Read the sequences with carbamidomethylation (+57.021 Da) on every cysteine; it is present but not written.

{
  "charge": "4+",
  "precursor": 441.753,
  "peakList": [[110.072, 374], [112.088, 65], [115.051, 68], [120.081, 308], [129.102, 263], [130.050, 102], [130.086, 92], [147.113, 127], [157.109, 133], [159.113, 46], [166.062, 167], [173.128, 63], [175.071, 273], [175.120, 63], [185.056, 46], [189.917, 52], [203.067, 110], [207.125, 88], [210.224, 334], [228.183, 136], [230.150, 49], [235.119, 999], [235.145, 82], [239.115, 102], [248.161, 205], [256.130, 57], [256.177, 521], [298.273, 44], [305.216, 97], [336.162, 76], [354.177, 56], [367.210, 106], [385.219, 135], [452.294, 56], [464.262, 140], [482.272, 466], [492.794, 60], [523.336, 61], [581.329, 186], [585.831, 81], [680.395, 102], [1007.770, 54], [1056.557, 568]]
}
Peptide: RVPVAFRDDLLPHTK (confidence 99%)
Monoisotopic mass: 1762.9842 Da
Cleavages seen: 8 of 14
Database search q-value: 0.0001
Protein: Thiol:disulfide interchange protein (H16_A0161, Q0KFA8)
Protein positions: 82-96
Order taken from the database: R1-V2, P3-V4, F6-D9
Ion assignments: 110.072 is Imm-H, 112.088 is Imm-R-NH3, 120.081 is b2-NH3^2+, 129.102 is y1-H2O, 130.086 is y1-NH3, 147.113 is y1, 207.125 is internal PH-CO, 228.183 is a2, 230.150 is y2-H2O, 235.119 is internal PH, 239.115 is internal HT, 248.161 is y2, 256.177 is b2, 367.210 is y3-H2O, 385.219 is y3, 452.294 is b4, 464.262 is y4-H2O, 482.272 is y4, 523.336 is b5, 1056.557 is b9

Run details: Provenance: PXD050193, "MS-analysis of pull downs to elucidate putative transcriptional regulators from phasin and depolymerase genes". organism=Cupriavidus necator H16. The sample: strain: Re2058/pCB113 (derived from H16); material: promoter pull-down eluate from crude protein extract; medium: mineral salts medium with canola oil and urea; treatment: promoter DNA pull-down. The proteins were cleaved with trypsin. The experiment used Q Exactive HF as its mass spectrometer. Fragment peaks have been charge-reduced to 1+ wherever their charge could be determined.